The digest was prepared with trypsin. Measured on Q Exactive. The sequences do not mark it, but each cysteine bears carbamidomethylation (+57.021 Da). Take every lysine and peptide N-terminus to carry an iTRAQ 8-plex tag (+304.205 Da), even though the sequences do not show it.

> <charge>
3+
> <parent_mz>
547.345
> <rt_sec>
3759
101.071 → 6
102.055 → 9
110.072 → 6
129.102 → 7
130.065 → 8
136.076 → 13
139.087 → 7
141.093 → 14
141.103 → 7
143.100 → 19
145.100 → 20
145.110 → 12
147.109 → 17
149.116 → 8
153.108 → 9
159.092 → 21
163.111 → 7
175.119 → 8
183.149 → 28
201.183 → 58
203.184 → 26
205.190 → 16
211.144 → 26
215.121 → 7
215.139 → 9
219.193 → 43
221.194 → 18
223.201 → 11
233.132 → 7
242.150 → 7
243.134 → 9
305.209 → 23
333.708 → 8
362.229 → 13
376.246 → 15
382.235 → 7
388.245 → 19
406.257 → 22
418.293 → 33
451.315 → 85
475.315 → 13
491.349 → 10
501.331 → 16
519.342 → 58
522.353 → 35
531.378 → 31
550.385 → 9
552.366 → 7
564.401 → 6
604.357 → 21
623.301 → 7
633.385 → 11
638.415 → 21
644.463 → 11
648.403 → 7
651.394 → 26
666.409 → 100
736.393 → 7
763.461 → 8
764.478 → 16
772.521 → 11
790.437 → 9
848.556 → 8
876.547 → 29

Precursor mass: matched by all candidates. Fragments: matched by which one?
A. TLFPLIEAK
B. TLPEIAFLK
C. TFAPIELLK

A
Number of matched b and y ions: 9 for A, 4 for B and 3 for C.

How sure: near certain, 99%
Assignments: [(666.41, "b3"), (451.32, "y1"), (519.34, "b2"), (522.35, "y2"), (876.55, "b5"), (651.39, "y3"), (305.21, "cleaved tag"), (406.26, "b1"), (638.42, "a3"), (501.33, "b2-H2O"), (764.48, "y4"), (633.39, "y3-H2O"), (491.35, "a2"), (102.06, "E immonium"), (763.46, "b4"), (848.56, "a5"), (648.40, "b3-H2O")]